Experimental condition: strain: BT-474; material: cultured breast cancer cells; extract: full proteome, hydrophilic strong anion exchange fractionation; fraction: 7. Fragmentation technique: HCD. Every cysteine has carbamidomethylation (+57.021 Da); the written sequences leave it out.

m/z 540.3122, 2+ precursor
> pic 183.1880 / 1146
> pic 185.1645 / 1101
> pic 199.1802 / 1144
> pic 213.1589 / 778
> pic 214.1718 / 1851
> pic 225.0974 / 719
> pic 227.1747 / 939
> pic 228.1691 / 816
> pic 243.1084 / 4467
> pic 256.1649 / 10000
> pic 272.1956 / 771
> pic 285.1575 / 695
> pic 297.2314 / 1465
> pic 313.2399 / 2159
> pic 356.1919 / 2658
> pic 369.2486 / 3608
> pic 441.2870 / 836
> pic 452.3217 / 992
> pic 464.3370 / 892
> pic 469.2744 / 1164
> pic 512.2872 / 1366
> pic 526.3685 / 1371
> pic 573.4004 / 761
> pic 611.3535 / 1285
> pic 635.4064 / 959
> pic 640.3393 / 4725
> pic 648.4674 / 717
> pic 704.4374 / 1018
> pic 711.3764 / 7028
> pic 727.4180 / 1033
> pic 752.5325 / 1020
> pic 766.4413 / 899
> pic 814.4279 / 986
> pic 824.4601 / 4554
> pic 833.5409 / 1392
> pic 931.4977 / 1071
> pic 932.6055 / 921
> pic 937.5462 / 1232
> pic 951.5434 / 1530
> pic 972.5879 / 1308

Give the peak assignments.
| m/z | ion |
|---|---|
| 243.1084 | y2 +SH |
| 356.1919 | y3 +L |
| 469.2744 | y4 +L |
| 640.3393 | y6 +GN |
| 711.3764 | y7 +A |
| 824.4601 | y8 +L |
| 937.5462 | y9 +I |
| 256.1649 | b2 +[Carbamyl]-VI |
| 369.2486 | b3 +L |
| 611.3535 | b6 +AGN |
| 225.0974 | y2-H2O |
| 228.1691 | a2 |
| 199.1802 | int IL-CO |
| 227.1747 | int IL |
| 285.1575 | int GNL |

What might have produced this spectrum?
[Carbamyl]-VILAGNLLSH
How sure: 99%

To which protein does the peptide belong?
DNA polymerase delta subunit 2 (POLD2, P49005), residues 241 to 250.

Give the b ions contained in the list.
b2, b3 and b6.

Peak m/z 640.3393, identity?
The peak at m/z 640.3393 comes from y6, that is, the last 6 residues (GNLLSH), charge 1+.